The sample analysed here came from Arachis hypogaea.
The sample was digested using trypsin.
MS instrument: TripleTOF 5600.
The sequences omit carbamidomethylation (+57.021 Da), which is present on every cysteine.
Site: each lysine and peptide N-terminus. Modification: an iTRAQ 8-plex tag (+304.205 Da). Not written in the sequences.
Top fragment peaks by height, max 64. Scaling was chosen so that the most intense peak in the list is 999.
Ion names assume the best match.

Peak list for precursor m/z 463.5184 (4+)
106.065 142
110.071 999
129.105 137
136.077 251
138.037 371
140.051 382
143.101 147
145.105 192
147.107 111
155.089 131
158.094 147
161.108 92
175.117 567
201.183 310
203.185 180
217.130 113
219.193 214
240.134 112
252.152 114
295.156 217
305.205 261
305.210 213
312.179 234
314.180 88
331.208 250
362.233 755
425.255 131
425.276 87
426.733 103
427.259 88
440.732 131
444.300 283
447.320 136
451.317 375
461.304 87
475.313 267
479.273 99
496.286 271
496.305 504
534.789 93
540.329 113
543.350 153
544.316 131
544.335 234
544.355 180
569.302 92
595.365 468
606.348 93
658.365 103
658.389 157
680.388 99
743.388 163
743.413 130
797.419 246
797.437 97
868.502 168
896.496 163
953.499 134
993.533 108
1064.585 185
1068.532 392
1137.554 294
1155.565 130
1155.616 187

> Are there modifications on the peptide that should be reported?
Negative.

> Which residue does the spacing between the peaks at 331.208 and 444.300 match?
The distance between the peaks is 113.092, which fits the residue mass of leucine or isoleucine (L/I), 113.084.

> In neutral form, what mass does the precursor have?
1850.044 Da. Working: subtract the proton mass 1.00728 from the m/z, then multiply by 4.

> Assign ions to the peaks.
175.12 y1 | 331.21 y3 | 444.30 y4 | 606.35 b3 | 743.39 b4 | 440.73 b5^2 | 993.53 b6 | 1064.59 b7 | 158.09 y1-NH3 | 314.18 y3-NH3 | 427.26 y4-NH3 | 110.07 immonium H | 305.21 cleaved tag

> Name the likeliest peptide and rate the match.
{"ATEHHLAPFVIGVR": "confident"}

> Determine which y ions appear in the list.
y1, y3 and y4.